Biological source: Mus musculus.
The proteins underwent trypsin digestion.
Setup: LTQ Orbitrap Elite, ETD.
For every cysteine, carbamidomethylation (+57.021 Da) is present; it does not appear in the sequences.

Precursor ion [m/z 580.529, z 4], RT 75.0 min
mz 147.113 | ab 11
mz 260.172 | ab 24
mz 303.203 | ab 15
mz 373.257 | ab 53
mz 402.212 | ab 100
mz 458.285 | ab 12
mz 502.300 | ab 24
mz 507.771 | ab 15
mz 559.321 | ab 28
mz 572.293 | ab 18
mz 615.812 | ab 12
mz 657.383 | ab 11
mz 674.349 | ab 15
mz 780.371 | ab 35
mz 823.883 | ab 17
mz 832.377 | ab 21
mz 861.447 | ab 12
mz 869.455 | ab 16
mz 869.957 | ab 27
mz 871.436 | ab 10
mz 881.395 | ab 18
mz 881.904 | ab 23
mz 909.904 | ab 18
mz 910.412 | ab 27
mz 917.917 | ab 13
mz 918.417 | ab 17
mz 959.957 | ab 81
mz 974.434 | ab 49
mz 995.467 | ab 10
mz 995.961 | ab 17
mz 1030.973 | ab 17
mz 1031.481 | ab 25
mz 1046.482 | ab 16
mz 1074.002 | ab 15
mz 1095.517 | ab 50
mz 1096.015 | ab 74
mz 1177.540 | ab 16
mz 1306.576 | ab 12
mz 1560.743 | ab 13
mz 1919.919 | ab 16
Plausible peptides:
1) NKLEGDSDVDSELEDRVDGVK 99%
Elemental formula: C94H155N27O41
Share of listed intensity explained: 82%
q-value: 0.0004
What each peak is: 147.113 -> y1; 260.172 -> c2; 303.203 -> y3; 373.257 -> c3; 402.212 -> z4; 502.300 -> c4; 507.771 -> z9++; 559.321 -> c5; 572.293 -> z10++; 615.812 -> z11++; 657.383 -> z6; 674.349 -> c6; 780.371 -> z14++; 823.883 -> z15++; 832.377 -> c15++; 881.395 -> z16++; 881.904 -> z16++ isotope; 909.904 -> z17++; 910.412 -> c16++; 959.957 -> c17++; 974.434 -> z18++; 1030.973 -> z19++; 1031.481 -> z19++ isotope; 1095.517 -> c20++; 1096.015 -> c20++ isotope; 1177.540 -> c11; 1306.576 -> c12; 1560.743 -> z14+H